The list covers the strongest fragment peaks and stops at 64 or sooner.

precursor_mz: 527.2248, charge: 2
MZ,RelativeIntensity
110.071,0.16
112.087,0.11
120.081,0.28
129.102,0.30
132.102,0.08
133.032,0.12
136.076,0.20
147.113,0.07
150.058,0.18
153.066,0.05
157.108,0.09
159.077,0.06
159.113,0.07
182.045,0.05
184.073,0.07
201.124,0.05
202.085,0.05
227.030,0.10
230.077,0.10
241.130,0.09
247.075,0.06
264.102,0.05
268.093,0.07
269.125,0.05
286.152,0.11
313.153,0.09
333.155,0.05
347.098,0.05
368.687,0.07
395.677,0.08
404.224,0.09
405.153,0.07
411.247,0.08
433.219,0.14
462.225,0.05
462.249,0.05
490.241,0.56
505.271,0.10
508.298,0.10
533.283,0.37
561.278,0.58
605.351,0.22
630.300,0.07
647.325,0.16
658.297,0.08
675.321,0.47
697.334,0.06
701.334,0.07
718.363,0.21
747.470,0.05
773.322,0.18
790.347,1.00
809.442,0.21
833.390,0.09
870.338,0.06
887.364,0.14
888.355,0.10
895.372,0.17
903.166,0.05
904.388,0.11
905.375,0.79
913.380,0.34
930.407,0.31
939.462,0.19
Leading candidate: REFGANDNM
Confidence in the match: almost certain, 99%
Runners-up: none close
Chemical formula: C42H64N14O16S; Theoretical neutral mass: 1052.4345 Da; Mass error: +0.5 ppm; Intensity explained: 46%; Bonds covered: 7 of 8; Taxon: Homo sapiens; Observed mass: 1052.435 Da; Stretches of unproven order: R1-E2
Explained peaks: {"112.087": "imm. R-NH3", "120.081": "imm. F", "150.058": "y1", "247.075": "y2-NH3", "264.102": "y2", "269.125": "b2-NH3", "286.152": "b2", "395.677": "b7++", "433.219": "b3", "462.249": "a4", "490.241": "b4", "533.283": "a5", "561.278": "b5", "647.325": "a6", "658.297": "b6-NH3", "675.321": "b6", "773.322": "b7-NH3", "790.347": "b7", "887.364": "b8-NH3", "904.388": "b8"}

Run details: Sample species: Homo sapiens. The sample: material: lung tumor tissue; clinical group: non-small cell lung carcinoma; extract: MHC class I immunoprecipitation (W6/32), eluted peptides. Enzyme field: none; sample not digested. Instrument | orbitrap.